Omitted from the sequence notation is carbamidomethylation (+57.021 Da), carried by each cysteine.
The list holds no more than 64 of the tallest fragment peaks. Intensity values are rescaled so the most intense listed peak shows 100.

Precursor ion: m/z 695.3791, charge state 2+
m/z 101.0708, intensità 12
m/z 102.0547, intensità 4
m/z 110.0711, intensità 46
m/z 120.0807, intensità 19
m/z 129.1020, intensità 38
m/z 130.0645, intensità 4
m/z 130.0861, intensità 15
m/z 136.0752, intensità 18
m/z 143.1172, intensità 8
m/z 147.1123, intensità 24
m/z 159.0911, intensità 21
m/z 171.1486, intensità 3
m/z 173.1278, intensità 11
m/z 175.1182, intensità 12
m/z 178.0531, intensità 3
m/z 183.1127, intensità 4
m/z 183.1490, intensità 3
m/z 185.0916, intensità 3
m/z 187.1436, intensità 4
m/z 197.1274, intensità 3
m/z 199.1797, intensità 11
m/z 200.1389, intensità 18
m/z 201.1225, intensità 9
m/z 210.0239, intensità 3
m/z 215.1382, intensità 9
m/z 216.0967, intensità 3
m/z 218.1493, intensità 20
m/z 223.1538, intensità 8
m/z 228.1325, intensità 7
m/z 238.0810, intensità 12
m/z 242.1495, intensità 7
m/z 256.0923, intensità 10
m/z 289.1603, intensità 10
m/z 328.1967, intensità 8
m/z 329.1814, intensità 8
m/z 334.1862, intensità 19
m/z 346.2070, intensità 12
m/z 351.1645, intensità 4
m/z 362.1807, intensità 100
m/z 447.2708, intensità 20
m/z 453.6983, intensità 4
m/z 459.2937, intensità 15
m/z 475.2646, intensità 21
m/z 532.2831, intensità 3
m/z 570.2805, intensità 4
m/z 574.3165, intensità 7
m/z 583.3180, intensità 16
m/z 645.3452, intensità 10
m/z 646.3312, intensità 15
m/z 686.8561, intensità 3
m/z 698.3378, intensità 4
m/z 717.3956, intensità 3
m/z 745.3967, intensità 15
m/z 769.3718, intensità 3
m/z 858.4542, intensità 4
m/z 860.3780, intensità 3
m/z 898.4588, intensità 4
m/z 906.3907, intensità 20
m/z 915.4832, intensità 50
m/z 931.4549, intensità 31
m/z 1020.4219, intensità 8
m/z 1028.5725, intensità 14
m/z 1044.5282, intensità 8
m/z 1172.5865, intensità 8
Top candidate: [Gln->pyro-Glu]-QIHIGNVADIQAK, firm
Elemental formula: C61H100N18O19
Precursor mass error: +1.8 ppm
Taxon: Dictyostelium discoideum
Precursor neutral mass: 1388.744 Da
Fragment annotation: b3 = 362.18, y9 = 915.48, H immonium = 110.07, y1-18 = 129.10, b9 = 931.45, y1 = 147.11, b4 = 475.26, a4 = 447.27, y2 = 218.15, a3 = 334.19, y2-18 = 200.14, y11^2 = 583.32, y1-17 = 130.09, y4 = 459.29, b6 = 646.33, b7 = 745.40, y10 = 1028.57, Q immonium = 101.07, y3 = 346.21, y6 = 645.35, y2-17 = 201.12, b11 = 1172.59, y3-17 = 329.18, y3-18 = 328.20, b10 = 1044.53, int IQ = 242.15, y5 = 574.32, y8 = 858.45, y9-17 = 898.46, b5 = 532.28, a2 = 197.13, parent-17^2 = 686.86

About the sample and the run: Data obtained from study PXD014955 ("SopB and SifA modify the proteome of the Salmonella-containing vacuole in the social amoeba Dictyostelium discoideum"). The study covers Dictyostelium discoideum and Salmonella enterica subsp. enterica serovar Typhimurium str. 14028S. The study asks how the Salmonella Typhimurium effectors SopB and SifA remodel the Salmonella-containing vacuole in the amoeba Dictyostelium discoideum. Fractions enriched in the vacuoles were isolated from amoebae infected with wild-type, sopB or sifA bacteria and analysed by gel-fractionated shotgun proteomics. Sample conditions: fraction: gel slice 3. Peptides were produced with trypsin as the protease. Acquisition: HCD on Q Exactive.